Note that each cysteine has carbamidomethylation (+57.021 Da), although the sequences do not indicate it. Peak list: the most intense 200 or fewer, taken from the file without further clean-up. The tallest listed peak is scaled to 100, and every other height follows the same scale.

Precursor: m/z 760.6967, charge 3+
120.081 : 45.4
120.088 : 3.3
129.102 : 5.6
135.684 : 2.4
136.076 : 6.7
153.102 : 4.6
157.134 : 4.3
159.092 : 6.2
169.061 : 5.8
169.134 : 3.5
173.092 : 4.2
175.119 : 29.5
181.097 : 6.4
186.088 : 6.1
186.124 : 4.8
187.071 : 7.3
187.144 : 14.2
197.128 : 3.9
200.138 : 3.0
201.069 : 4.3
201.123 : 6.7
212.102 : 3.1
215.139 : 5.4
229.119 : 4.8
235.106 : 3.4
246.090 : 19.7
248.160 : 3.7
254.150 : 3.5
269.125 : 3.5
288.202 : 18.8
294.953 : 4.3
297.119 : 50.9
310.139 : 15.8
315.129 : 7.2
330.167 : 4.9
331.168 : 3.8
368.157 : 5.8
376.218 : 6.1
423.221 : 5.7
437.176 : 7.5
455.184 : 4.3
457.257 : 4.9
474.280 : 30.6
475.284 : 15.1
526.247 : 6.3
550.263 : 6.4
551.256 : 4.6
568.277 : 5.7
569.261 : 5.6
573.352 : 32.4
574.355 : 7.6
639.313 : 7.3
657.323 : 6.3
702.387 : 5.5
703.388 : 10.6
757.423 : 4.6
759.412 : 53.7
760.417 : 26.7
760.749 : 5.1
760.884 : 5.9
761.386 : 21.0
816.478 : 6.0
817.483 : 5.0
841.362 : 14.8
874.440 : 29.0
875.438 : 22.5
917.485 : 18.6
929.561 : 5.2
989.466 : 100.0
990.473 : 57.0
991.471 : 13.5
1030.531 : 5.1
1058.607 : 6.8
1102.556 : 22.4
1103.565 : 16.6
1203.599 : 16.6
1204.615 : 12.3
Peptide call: EGQASLADSFATIDDGEVWLR 0.99
Matched intensity: 68% | Bond coverage: 12 of 20 | Observed mass: 2279.068 Da | Stretches of unproven order: E1-G2, A4-A7, D8-A11, D15-G16
Peak annotations:
- 120.08: immonium F
- 159.09: immonium W
- 169.06: b(2)-H2O
- 173.09: internal AT
- 175.12: y(1)
- 186.09: internal GQ
- 187.07: b(2)
- 187.14: internal TI-CO
- 197.13: internal TI-H2O
- 201.12: internal SL
- 215.14: internal TI
- 229.12: internal ID
- 235.11: internal SF
- 288.20: y(2)
- 297.12: b(3)-H2O
- 315.13: b(3)
- 330.17: internal TID
- 368.16: b(4)-H2O
- 455.18: b(5)-H2O
- 457.26: y(3)-NH3
- 474.28: y(3)
- 475.28: y(3) iso1
- 568.28: b(6)-H2O
- 569.26: b(6)-NH3
- 573.35: y(4)
- 574.36: y(4) iso1
- 639.31: b(7)-H2O
- 657.32: b(7)
- 702.39: y(5)
- 841.36: b(9)-H2O
- 874.44: y(7)
- 875.44: y(7) iso1
- 989.47: y(8)
- 990.47: y(8) iso1
- 991.47: y(8) iso2
- 1102.56: y(9)
- 1103.57: y(9) iso1
- 1203.60: y(10)
- 1204.62: y(10) iso1

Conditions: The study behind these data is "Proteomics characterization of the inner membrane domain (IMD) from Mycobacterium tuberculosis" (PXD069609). The sample analysed here came from Mycobacterium tuberculosis TBR27. Conditions of this sample: material: inner membrane domain fraction; medium: Middlebrook 7H9 with OADC. Digestion protease: trypsin. Spectra from Q Exactive.